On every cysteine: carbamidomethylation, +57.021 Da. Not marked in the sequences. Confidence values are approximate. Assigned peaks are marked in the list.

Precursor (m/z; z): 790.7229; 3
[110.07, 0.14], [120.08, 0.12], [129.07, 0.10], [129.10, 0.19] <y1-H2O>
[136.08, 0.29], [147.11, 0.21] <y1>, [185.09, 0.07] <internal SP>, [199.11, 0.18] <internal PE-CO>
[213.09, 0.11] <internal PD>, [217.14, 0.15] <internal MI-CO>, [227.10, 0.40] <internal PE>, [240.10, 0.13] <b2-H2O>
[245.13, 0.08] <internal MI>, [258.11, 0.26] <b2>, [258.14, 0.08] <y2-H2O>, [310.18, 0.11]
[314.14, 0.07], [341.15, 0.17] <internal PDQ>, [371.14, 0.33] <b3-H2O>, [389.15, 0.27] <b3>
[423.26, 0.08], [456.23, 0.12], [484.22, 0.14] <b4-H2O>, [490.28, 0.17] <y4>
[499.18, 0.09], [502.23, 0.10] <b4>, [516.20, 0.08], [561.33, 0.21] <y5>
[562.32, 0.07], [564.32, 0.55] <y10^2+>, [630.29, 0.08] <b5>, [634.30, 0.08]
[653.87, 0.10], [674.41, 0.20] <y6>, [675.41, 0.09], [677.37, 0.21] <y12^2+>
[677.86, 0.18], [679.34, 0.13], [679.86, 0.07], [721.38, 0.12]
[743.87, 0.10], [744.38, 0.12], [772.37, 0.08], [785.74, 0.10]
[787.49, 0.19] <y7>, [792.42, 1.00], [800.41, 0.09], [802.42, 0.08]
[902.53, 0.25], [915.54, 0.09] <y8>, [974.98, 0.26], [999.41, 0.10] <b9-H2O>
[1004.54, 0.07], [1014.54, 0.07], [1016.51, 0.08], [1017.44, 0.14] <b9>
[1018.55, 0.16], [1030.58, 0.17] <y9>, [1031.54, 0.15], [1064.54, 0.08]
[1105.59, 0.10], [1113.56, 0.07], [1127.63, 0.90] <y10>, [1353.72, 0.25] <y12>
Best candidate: EQMIQGQDSPEPDQLLATLEK, almost certain, 99%
Theoretical neutral mass: 2369.1421 Da
Intensity explained: 55%
Cleavages seen: 13 of 20
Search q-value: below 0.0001

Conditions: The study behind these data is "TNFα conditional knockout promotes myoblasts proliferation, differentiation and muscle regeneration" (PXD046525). Sample species: Mus musculus. Digest: trypsin. The instrument was Orbitrap Exploris 480, and the fragmentation method was HCD.